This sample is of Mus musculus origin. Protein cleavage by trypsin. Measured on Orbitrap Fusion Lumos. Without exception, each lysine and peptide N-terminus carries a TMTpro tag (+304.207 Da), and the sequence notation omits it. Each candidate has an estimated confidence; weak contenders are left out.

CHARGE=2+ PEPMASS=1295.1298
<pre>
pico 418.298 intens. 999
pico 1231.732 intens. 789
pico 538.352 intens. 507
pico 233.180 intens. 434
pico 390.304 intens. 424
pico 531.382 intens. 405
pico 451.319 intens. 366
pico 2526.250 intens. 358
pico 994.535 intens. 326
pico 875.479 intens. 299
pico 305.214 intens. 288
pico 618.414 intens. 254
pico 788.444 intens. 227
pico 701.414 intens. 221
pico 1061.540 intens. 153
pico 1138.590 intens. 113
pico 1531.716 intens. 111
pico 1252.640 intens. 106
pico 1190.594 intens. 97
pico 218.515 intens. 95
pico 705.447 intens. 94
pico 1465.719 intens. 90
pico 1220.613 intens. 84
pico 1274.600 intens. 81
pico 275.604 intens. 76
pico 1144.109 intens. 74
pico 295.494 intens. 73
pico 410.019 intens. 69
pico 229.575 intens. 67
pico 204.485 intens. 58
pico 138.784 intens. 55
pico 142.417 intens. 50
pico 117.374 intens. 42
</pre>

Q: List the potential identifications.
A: IISSSSDGSNM[+15.9949]EGESSYSK, 99%

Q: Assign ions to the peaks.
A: {"tag ion": 305.214, "a1": 390.304, "b1": 418.298, "y1": 451.319, "b2": 531.382, "y2": 538.352, "b3": 618.414, "y3": 701.414, "b4": 705.447, "y4": 788.444, "y5": 875.479, "b7": 994.535, "y7": 1061.540, "b9": 1138.590, "y8": 1190.594, "b10": 1252.640, "y12-CH4SO": 1531.716}

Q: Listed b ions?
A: b1, b2, b3, b4, b7, b9 and b10.

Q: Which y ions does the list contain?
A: y1, y2, y3, y4, y5, y7 and y8.